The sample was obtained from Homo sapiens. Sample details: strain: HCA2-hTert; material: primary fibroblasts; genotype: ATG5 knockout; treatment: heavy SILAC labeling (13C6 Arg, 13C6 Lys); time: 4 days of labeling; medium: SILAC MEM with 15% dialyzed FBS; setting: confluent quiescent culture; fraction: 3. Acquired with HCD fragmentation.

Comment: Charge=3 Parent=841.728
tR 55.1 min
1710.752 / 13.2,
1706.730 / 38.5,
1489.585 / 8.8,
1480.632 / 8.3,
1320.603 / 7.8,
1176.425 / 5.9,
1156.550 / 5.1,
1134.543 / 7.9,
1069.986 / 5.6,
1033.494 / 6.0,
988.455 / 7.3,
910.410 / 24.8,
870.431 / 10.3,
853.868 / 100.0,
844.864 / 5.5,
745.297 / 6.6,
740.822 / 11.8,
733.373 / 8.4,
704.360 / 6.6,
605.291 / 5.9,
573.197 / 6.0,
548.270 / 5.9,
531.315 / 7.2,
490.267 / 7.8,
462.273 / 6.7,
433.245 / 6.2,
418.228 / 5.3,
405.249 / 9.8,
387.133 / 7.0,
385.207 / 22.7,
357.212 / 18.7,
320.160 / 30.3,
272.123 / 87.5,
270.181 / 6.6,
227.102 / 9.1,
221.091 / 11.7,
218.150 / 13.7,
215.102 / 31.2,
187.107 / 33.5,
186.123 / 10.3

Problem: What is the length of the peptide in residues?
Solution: Number of residues: 23.

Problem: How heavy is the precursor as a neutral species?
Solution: That works out to 2522.162 Da: (m/z − 1.00728) × 3.

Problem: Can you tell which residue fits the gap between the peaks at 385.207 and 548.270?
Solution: Measured gap 163.063 versus residue mass 163.063: a match to tyrosine (Y).

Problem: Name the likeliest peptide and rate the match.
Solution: DVGLYGVIPEC(+57.02)GETYHSDLAEAK (99%)

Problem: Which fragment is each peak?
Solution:
- y2 +AK, 218.150
- y4 +AE, 418.228
- y5 +L, 531.315
- y7 +SD, 733.373
- y8 +H, 870.431
- y9 +Y, 1033.494
- y10 +T, 1134.543
- y12 +GE, 1320.603
- y13 +C(+57.02), 1480.632
- y13 2+, 740.822
- y15 +PE, 1706.730
- y15 2+, 853.868
- y16 2+ +I, 910.410
- y18 2+ +GV, 988.455
- y19 2+ +Y, 1069.986
- b2 +DV, 215.102
- b3 +G, 272.123
- b4 +L, 385.207
- b5 +Y, 548.270
- b6 +G, 605.291
- b7 +V, 704.360
- y15-H2O 2+, 844.864
- a2, 187.107
- a4, 357.212
- internal YG, 221.091
- internal PE, 227.102
- internal VGL, 270.181
- internal YGV, 320.160
- internal PEC(+57.02), 387.133
- internal VGLY, 433.245
- internal PEC(+57.02)GE, 573.197

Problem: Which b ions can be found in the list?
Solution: b2, b3, b4, b5, b6 and b7.

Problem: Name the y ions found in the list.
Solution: y2, y4, y5, y7, y8, y9, y10, y12, y13, y15, y16, y18 and y19.

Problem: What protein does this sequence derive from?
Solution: Ras GTPase-activating-like protein IQGAP1 (IQGAP1, P46940), residues 650 to 672.

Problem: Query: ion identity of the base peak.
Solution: The peak at m/z 853.868 is the ion y15 2+, which here means the last 15 residues (PECGETYHSDLAEAK), charge 2+.